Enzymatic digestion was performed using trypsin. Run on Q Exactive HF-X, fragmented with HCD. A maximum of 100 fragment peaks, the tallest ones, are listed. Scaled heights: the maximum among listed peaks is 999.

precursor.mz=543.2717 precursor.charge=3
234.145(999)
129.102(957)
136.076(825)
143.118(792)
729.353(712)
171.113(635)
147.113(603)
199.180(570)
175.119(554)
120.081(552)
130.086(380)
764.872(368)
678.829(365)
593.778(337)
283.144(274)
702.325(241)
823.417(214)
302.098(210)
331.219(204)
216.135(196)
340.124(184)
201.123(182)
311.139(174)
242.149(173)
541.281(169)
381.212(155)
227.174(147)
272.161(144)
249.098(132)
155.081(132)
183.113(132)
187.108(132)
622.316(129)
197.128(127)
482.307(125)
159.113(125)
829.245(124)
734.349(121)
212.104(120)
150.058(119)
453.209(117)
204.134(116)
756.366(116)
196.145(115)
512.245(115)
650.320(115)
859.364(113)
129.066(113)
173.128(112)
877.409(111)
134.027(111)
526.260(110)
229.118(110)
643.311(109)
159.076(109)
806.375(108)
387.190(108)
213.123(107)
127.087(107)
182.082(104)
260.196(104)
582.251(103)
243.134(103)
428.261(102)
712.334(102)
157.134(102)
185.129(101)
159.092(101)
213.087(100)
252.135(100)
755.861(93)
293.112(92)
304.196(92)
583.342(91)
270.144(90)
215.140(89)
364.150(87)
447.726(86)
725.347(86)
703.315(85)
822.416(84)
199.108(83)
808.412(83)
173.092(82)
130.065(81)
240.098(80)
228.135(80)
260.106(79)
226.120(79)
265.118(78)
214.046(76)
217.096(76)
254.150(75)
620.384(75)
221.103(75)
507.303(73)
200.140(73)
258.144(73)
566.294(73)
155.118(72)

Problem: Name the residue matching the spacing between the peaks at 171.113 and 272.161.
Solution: They sit 101.048 apart, and that matches threonine (T) (residue mass 101.048).

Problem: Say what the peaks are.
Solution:
- 175.119: y1 +R
- 331.219: y2 +R
- 447.726: y7^2+
- 512.245: y8^2+ +E
- 593.778: y9^2+ +Y
- 650.320: y10^2+ +L
- 678.829: y11^2+ +G
- 729.353: y12^2+ +T
- 764.872: y13^2+ +A
- 171.113: b2 +VA
- 272.161: b3 +T
- 643.311: y5-17
- 806.375: y6-17
- 877.409: y7-17
- 755.861: y13-18^2+
- 756.366: y13-17^2+
- 254.150: b3-18
- 143.118: a2
- 364.150: int(YEA)
- 136.076: immonium Y

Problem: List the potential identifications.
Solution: VATGLYEAYEAERR - 99%

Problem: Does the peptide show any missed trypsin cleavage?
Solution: 1 left uncut: after R13.

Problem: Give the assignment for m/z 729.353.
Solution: The peak at m/z 729.353 comes from y12^2+, that is, the last 12 residues (TGLYEAYEAERR), charge 2+.